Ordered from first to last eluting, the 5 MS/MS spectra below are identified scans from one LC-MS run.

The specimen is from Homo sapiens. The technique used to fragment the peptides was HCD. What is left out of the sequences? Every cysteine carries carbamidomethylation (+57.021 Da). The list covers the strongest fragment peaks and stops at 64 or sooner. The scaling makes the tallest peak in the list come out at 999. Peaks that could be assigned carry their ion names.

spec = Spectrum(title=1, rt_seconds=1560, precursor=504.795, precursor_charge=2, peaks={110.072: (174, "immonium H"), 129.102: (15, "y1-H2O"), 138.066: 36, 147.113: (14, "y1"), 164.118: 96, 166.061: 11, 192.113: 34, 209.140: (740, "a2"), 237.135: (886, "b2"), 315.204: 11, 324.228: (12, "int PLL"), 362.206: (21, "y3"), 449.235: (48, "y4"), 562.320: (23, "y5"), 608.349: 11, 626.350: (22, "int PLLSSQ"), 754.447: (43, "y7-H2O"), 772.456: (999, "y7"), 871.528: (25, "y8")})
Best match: HVPLLSSQK (high)
Chemical formula: C45H77N13O13 | Cleavages seen: 6 of 8 | Residues whose order the peaks leave open: P3-L4, S7-Q8

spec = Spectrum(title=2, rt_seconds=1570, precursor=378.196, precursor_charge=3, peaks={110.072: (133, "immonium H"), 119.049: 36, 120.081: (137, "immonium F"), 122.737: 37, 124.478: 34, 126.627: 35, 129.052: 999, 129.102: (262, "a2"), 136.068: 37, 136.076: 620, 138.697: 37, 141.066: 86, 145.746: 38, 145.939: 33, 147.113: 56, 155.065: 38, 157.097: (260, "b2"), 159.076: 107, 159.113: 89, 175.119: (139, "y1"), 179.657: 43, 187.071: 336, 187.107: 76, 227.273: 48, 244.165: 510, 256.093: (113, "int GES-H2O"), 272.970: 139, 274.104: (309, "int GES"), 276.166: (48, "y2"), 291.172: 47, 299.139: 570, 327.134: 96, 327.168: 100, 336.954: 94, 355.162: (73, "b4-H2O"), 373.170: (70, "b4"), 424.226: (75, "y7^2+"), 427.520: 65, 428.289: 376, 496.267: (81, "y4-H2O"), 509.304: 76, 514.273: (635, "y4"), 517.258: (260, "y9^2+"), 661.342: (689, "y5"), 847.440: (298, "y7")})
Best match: VGESVFHTTR (fairly high)
Chemical formula: C49H77N15O16 | Cleavages seen: 8 of 9 | Residues whose order the peaks leave open: H7-T8

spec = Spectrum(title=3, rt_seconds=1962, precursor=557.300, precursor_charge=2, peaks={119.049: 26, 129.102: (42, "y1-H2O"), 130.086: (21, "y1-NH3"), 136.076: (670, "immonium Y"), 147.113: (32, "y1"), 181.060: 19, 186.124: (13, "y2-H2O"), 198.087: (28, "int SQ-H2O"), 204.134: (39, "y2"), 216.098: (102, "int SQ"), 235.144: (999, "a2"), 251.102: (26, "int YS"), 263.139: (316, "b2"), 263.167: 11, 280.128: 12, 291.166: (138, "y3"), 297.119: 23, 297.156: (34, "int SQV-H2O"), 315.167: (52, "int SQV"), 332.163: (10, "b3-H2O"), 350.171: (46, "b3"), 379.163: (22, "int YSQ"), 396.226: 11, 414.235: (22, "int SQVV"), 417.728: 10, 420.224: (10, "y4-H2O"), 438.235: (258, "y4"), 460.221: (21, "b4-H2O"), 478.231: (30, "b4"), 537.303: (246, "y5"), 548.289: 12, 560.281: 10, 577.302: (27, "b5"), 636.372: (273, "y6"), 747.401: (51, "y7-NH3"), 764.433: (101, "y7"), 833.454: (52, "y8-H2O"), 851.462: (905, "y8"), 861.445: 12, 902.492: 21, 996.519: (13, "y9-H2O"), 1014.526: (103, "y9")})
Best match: VYSQVVFSGK (high)
Chemical formula: C52H80N12O15 | Cleavages seen: 9 of 9 | Residues whose order the peaks leave open: none

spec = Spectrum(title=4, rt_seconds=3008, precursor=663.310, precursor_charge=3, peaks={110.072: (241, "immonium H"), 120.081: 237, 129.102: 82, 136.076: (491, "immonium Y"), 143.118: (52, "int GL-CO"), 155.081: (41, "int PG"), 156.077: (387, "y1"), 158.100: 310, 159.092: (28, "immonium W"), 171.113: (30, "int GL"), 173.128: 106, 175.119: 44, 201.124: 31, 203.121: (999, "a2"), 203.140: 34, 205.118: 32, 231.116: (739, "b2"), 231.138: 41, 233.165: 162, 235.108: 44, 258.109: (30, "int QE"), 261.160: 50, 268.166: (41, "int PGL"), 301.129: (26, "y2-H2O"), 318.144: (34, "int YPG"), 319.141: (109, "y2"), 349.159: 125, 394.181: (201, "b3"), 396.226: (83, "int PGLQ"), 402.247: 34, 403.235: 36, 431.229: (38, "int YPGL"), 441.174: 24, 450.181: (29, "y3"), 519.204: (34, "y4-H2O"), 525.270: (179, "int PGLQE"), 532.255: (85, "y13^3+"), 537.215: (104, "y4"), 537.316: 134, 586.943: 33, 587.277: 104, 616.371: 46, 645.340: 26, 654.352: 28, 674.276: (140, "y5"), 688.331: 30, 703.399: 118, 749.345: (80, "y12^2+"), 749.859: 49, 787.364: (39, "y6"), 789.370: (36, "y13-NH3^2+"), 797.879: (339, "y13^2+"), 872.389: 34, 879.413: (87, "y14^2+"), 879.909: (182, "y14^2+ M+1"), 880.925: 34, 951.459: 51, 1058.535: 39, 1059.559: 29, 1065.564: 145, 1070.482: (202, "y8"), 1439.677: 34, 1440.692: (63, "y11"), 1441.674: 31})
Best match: MVYPGLQEPWLHSMYH (high)
Chemical formula: C93H130N22O23S2 | Cleavages seen: 11 of 15 | Residues whose order the peaks leave open: M1-V2, L6-E8, P9-W10

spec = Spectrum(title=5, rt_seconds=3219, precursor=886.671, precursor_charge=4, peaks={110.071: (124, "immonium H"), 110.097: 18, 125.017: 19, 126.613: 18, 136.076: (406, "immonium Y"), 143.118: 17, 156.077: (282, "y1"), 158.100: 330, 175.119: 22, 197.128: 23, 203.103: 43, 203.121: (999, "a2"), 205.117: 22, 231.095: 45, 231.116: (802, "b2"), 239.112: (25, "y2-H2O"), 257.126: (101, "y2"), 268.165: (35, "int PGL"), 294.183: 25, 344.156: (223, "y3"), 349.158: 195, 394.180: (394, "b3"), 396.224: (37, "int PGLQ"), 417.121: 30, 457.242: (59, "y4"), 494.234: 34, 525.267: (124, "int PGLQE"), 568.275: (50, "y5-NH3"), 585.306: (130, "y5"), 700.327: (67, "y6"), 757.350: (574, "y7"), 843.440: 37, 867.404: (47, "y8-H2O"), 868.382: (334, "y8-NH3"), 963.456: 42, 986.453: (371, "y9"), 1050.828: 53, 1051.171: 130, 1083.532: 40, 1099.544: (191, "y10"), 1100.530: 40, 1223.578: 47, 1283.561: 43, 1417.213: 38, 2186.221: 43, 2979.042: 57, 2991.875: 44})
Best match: MVYPGLQEPWLHSMYHGAAFQLTQGDQLSTH picked at isotope +1 (fairly high)
Chemical formula: C160H232N42O46S2 | Cleavages seen: 11 of 30 | Residues whose order the peaks leave open: M1-V2, P4-Q21, T23-Q24